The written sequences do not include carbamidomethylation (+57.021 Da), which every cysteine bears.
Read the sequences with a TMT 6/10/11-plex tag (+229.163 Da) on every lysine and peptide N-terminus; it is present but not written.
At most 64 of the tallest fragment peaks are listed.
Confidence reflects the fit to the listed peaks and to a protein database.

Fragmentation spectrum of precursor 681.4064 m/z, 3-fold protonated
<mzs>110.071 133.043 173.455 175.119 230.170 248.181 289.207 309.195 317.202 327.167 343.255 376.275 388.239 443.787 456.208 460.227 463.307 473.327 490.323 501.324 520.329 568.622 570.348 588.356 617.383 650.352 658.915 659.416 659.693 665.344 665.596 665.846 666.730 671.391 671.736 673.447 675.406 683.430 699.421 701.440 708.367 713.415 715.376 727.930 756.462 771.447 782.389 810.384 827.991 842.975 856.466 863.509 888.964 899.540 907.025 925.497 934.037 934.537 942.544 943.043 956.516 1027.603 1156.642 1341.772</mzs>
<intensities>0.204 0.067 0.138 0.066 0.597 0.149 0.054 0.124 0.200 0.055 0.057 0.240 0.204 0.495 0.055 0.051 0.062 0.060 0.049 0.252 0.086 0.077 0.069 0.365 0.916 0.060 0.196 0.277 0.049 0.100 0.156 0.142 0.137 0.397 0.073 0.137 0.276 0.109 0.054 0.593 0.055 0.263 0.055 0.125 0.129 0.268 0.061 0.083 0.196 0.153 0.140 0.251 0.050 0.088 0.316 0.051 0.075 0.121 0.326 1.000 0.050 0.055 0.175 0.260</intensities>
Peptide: SALSLPTQELRPGSK 0.99
Modifications: only the fixed ones; Theoretical neutral mass: 2041.1937 Da; Precursor error: +1.8 ppm; Backbone bonds with an ion: 12 of 14; Protein: EF-hand calcium-binding domain-containing protein 6 (EFCAB6, Q5THR3); Protein positions: 1273-1287; Measured neutral mass: 2041.197 Da; Order not fixed by the main ion series: P6-T7, L10-R11
Identified fragments: 230.170: tag ion; 289.207: a1; 309.195: y4^2+; 317.202: b1; 327.167: int(PTQ); 376.275: y1; 388.239: b2; 443.787: y6^2+; 456.208: int(PTQE); 463.307: y2; 473.327: a3; 501.324: b3; 520.329: y3; 570.348: b4-H2O; 588.356: b4; 617.383: y4; 671.391: y10^2+; 673.447: a5; 675.406: precursor-H2O^3+; 683.430: b5-H2O; 701.440: b5; 713.415: b11^2+; 727.930: y11^2+; 756.462: y5-NH3; 771.447: y12^2+; 827.991: y13^2+; 863.509: y14^2+; 899.540: b7; 1027.603: b8; 1156.642: b9; 1341.772: y10

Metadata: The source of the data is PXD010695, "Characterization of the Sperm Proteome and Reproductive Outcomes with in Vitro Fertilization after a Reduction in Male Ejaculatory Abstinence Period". This one is from Homo sapiens. Sample details: material: sperm from semen; clinical group: normal. enzyme=trypsin. Fragmentation: HCD; instrument: Orbitrap Fusion.